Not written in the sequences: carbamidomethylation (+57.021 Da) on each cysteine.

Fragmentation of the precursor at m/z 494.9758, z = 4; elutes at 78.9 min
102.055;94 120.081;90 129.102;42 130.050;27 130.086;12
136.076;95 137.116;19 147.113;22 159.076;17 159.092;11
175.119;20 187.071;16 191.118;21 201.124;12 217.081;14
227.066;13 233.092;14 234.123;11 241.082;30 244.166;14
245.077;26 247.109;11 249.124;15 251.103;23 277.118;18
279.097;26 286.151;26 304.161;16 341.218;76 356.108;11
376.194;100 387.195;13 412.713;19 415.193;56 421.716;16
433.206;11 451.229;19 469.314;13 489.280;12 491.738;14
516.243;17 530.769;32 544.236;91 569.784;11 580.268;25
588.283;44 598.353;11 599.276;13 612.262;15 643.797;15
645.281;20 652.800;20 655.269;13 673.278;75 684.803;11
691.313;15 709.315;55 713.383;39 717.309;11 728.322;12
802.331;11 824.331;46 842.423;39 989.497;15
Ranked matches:
1. REEEEEDAFEDEKPPK	very high
Modifications: none
Formula: C83H125N21O35
Error: +4.7 ppm
Matched intensity: 59%
Observed mass: 1975.874 Da
Order not shown by the fragments: R1-E2
Ion assignments: imm E (102.055), b4 (544.236), imm F (120.081), y3 (341.218), b5 (673.278), b3 (415.193), y10^2 (588.283), y1-H2O (129.102), y7 (842.423), y6 (713.383), y9^2 (530.769), internal ED (245.077), b2 (286.151), y1 (147.113), a5 (645.281), y11^2 (652.800), y7-H2O^2 (412.713), internal FE (277.118), internal DA-CO (159.076), a4 (516.243), y7^2 (421.716), internal DA (187.071), y11-H2O^2 (643.797), internal FE-CO (249.124), y8 (989.497), y2 (244.166), internal ED-CO (217.081), a3 (387.195), y4 (469.314), b5-H2O (655.269), internal ED-H2O (227.066), y1-NH3 (130.086), y5 (598.353)

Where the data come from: The sample was taken from Homo sapiens. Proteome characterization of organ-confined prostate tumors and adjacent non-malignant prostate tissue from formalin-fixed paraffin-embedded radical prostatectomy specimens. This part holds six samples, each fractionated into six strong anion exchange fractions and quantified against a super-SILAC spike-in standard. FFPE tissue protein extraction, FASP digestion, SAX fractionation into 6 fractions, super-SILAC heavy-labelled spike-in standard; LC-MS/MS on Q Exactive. Sample conditions: material: prostate tissue, FFPE radical prostatectomy; extract: whole cell protein extract, FASP digest; method: super-SILAC spike-in, SAX fractionation, Q Exactive. Digested with trypsin. Ion dissociation was performed by HCD.